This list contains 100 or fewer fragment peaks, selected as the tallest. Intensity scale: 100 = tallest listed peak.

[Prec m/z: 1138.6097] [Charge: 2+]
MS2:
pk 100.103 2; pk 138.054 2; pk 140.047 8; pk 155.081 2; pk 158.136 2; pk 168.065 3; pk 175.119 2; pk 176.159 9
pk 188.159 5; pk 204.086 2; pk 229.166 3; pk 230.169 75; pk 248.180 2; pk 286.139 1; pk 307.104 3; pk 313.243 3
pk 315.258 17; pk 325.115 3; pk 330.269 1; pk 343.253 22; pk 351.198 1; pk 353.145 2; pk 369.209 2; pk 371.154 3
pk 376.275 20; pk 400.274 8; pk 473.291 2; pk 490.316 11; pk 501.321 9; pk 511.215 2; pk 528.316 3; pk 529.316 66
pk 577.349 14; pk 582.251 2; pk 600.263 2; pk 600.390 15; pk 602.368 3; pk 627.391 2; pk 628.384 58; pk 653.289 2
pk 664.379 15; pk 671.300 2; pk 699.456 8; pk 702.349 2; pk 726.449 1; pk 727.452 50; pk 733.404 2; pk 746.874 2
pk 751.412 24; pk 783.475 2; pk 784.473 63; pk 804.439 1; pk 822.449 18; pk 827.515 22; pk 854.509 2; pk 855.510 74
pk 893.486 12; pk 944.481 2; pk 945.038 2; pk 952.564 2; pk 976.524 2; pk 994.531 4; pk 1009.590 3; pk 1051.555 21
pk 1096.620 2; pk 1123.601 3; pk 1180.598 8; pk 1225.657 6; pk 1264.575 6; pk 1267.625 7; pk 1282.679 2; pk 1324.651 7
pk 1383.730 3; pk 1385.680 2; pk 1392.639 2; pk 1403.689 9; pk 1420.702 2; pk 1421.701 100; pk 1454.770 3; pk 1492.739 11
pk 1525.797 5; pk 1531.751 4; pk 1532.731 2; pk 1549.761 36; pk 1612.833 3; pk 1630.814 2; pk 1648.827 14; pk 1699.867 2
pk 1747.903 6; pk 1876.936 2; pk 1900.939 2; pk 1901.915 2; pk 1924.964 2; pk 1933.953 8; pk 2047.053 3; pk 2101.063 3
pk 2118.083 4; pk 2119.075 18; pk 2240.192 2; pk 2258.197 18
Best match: (+229.16)-IGEVVGAPGSEGTAASSSNK(+229.16)
Probability: 99%
PTMs: a TMT 6/10/11-plex tag on the N-terminus and a TMT 6/10/11-plex tag on K20
Calculated monoisotopic mass: 2275.2061 Da
Precursor error: -0.6 ppm
Matched intensity: 86%
Cleavages seen: 19 of 19
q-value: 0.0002
Species: Nematostella vectensis
Precursor neutral mass: 2275.205 Da
Residues whose order the peaks leave open: none
Peak identities:
ion	m/z
int(PG)	155.081
intact tag	230.169
int(GEV)	286.139
a_1+	315.258
b_1+	343.253
int(PGSE)	371.154
y_1+	376.275
b_2+	400.274
y_2-NH3+	473.291
y_2+	490.316
a_3+	501.321
b_3+	529.316
y_3+	577.349
a_4+	600.390
b_4+	628.384
y_4+	664.379
a_5+	699.456
y_13-H2O++	702.349
b_5+	727.452
y_5-H2O+	733.404
y_14++	746.874
y_5+	751.412
b_6+	784.473
y_6-H2O+	804.439
y_6+	822.449
a_7+	827.515
b_7+	855.510
y_7+	893.486
b_8+	952.564
y_8-H2O+	976.524
y_8+	994.531
b_9+	1009.590
y_9+	1051.555
b_10+	1096.620
y_10+	1180.598
b_11+	1225.657
y_11+	1267.625
b_12+	1282.679
y_12+	1324.651
b_13+	1383.730
y_13-H2O+	1403.689
y_13+	1421.701
b_14+	1454.770
y_14+	1492.739
b_15+	1525.797
y_15-H2O+	1531.751
y_15-NH3+	1532.731
y_15+	1549.761
b_16+	1612.833
y_16-H2O+	1630.814
y_16+	1648.827
b_17+	1699.867
y_17+	1747.903
y_18+	1876.936
b_19+	1900.939
y_19+	1933.953

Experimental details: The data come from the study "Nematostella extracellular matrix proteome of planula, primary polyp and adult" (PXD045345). Sample source (organism): Nematostella vectensis. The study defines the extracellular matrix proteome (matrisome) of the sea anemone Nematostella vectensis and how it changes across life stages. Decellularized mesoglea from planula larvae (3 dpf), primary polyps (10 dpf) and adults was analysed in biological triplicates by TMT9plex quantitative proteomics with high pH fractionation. Sample conditions: material: decellularized mesoglea (extracellular matrix). The digestion used trypsin. Instrument | Q Exactive.